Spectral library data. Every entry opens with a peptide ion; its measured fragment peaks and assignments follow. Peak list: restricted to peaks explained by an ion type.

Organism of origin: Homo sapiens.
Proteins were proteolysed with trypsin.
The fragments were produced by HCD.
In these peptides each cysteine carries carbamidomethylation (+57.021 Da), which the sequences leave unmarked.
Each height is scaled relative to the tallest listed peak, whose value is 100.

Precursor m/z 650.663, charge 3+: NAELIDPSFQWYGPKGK
101.071 11 Q immonium
102.055 34 E immonium
120.081 56 F immonium
129.102 46 y1-H2O
130.086 6 y1-NH3
136.075 28 Y immonium
147.112 17 y1
155.081 6 internal GP
157.097 6 internal PS-CO
158.092 77 a2
159.092 16 W immonium
169.060 17 b2-NH3
173.092 6 internal AE-CO
185.092 14 internal PS
186.087 75 b2
199.180 29 internal LI-CO
201.086 10 internal AE
201.123 14 internal ID-CO
204.134 16 y2
213.086 5 internal DP
215.139 25 internal EL-CO
226.154 16 internal PK
227.175 10 internal LI
229.117 17 internal ID
243.133 24 internal EL
276.134 5 internal FQ
282.107 7 internal DPS-H2O
283.176 6 internal GPK
298.103 12 b3-NH3
300.118 7 internal DPS
314.170 5 internal AEL
315.129 44 b3
342.201 9 internal LID
428.213 11 b4
429.281 9 y4
460.217 10 internal PSFQ
486.303 37 y5
555.789 6 y9^2
599.306 7 y10^2
638.822 6 y11-H2O^2
639.321 11 y11-NH3^2
647.831 100 y11^2
705.344 20 y12^2
761.886 10 y13^2
818.434 5 y14^2
835.444 26 y7
946.474 7 y8-NH3
963.502 12 y8
1110.570 12 y9
1197.605 12 y10
1294.658 38 y11
1409.689 13 y12
Chance of being right: 0.99

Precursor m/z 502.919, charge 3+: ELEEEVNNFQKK
101.071 7 Q immonium
102.055 100 a1
120.081 46 F immonium
129.102 84 y1-H2O
130.086 33 y1-NH3
147.113 38 y1
215.139 83 a2
225.123 28 b2-H2O
226.124 5 b2-H2O isotope
243.134 12 b2
257.196 9 y2-H2O
275.208 34 y2
328.162 5 internal VNN
332.692 6 y5^2
354.168 8 b3-H2O
370.124 21 internal EEE-H2O
376.161 19 internal NNF
381.199 9 y6-NH3^2
385.256 14 y3-H2O
386.239 19 y3-NH3
388.133 9 internal EEE
389.713 17 y6^2
403.266 17 y3
439.248 22 y7^2
494.764 21 y8-H2O^2
550.338 28 y4
559.287 11 y9-H2O^2
568.293 5 y9^2
623.802 7 y10-H2O^2
647.356 15 y5-NH3
664.378 34 y5
761.393 34 y6-NH3
778.419 70 y6
860.468 8 y7-NH3
877.487 24 y7
1006.534 11 y8
Chance of being right: 0.99